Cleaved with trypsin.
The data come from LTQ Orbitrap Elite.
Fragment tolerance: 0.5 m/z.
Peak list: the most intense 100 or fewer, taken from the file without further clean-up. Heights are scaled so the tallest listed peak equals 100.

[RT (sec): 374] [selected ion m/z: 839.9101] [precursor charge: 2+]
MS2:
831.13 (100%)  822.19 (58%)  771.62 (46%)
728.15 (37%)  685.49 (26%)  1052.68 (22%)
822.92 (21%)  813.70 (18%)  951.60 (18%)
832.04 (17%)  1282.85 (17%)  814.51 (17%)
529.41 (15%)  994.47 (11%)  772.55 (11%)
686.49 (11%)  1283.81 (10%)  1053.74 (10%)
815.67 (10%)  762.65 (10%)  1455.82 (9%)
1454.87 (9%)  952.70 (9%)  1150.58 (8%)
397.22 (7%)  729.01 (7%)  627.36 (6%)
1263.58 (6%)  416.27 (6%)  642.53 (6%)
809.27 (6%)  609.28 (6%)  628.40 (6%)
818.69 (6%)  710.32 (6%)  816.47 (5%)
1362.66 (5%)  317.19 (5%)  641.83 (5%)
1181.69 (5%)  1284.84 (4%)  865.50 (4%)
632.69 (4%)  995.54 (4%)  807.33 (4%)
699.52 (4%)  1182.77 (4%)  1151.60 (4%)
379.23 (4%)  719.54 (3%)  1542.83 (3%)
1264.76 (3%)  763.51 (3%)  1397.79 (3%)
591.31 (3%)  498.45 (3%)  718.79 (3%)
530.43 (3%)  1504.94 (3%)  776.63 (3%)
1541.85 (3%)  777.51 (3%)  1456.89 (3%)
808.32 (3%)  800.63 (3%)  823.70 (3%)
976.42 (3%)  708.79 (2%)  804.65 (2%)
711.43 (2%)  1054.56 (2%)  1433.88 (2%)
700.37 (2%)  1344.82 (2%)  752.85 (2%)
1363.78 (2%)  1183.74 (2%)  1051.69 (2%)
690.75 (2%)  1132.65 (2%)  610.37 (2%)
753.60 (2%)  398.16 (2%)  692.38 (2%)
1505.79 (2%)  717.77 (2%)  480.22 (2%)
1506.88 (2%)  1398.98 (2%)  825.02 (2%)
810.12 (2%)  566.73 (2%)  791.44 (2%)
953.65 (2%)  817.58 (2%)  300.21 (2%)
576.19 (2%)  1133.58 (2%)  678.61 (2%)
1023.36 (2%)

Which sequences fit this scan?
HSGDTETHEGVIVAAR, probability 99%

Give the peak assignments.
317.19 -> y3 | 379.23 -> b4-H2O | 397.22 -> b4 | 398.16 -> b4 M+1 | 416.27 -> y4 | 480.22 -> b5-H2O | 529.41 -> y5 | 530.43 -> y5 M+1 | 609.28 -> b6-H2O | 627.36 -> b6 | 685.49 -> y7 | 686.49 -> y7 M+1 | 699.52 -> y13(2+) | 710.32 -> b7-H2O | 711.43 -> b7-H2O M+1 | 728.15 -> y14(2+) | 762.65 -> y15-H2O(2+) | 771.62 -> y15(2+) | 814.51 -> y8 | 815.67 -> y8 M+1 | 831.13 -> prec-H2O(2+) | 865.50 -> b8 | 951.60 -> y9 | 952.70 -> y9 M+1 | 976.42 -> b9-H2O | 994.47 -> b9 | 995.54 -> b9 M+1 | 1052.68 -> y10 | 1053.74 -> y10 M+1 | 1150.58 -> b11 | 1151.60 -> b11 M+1 | 1181.69 -> y11 | 1182.77 -> y11 M+1 | 1263.58 -> b12 | 1282.85 -> y12 | 1283.81 -> y12 M+1 | 1362.66 -> b13 | 1363.78 -> b13 M+1 | 1397.79 -> y13 | 1398.98 -> y13 M+1 | 1454.87 -> y14 | 1455.82 -> y14 M+1 | 1541.85 -> y15

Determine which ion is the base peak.
The identity of the m/z 831.13 peak is prec-H2O(2+): the whole peptide after loss of water.